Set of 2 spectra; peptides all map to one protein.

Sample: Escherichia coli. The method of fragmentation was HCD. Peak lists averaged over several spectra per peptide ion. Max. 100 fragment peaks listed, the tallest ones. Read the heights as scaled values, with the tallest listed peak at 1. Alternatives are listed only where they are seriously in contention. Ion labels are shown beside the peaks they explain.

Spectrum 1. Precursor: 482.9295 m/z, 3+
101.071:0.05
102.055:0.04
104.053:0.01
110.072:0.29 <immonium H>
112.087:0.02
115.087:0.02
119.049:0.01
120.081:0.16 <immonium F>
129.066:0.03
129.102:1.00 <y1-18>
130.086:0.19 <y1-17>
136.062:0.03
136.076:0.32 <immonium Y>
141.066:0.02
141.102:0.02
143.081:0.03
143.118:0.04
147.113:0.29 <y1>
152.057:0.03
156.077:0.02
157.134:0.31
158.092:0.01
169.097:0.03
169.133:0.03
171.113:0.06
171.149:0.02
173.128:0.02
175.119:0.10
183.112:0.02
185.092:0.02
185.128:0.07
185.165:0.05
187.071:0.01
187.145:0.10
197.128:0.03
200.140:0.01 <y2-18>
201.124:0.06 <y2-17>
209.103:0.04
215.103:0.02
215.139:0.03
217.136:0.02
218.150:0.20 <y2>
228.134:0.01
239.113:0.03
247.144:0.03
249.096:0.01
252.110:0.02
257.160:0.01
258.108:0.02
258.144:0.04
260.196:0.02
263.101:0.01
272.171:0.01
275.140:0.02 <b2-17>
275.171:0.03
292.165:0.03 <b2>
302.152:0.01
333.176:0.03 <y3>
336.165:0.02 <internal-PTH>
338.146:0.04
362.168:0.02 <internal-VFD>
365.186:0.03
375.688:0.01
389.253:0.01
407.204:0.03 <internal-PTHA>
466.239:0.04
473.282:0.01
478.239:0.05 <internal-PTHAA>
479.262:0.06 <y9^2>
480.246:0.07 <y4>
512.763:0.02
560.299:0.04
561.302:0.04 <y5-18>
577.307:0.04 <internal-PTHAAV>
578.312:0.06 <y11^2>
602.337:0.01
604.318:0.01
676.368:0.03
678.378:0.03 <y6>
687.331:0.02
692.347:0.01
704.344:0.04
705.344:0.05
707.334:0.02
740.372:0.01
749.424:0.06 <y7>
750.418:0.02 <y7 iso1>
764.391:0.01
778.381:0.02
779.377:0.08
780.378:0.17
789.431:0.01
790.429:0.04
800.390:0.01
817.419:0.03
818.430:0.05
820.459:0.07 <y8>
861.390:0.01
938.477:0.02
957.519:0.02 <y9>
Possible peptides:
1. YKPTHAAVVFDAK, confident

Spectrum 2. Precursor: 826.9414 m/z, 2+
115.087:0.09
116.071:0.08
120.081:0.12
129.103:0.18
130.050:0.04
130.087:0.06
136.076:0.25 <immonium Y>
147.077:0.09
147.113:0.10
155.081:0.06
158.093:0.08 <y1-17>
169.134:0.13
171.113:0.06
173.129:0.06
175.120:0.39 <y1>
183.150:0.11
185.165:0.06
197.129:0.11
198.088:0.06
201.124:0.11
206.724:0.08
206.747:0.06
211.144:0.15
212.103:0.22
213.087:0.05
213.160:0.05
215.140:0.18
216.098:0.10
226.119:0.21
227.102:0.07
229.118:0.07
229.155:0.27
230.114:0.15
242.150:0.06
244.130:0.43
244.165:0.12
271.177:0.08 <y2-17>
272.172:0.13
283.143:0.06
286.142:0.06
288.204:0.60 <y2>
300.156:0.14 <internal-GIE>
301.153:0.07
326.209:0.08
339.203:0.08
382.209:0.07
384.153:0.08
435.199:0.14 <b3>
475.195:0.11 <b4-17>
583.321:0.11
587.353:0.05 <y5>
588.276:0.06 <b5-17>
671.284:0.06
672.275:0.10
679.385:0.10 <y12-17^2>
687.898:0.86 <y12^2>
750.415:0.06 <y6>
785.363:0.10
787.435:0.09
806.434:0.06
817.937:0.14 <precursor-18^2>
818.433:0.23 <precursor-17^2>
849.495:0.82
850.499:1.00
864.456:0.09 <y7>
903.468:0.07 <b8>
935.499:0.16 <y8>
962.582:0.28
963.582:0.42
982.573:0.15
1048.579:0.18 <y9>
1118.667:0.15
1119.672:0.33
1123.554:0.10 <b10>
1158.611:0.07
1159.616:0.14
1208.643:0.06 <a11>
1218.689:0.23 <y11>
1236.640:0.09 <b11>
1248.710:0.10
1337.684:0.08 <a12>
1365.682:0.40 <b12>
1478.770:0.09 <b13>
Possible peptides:
1. YDRGILANYGIELR, confident

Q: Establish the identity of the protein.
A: DNA polymerase I (polA, P00582).

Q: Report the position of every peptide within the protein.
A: YKPTHAAVVFDAK (53-65), YDRGILANYGIELR (423-436).

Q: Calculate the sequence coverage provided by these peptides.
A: The peptides include 27 of the 928 residues of the protein (3%).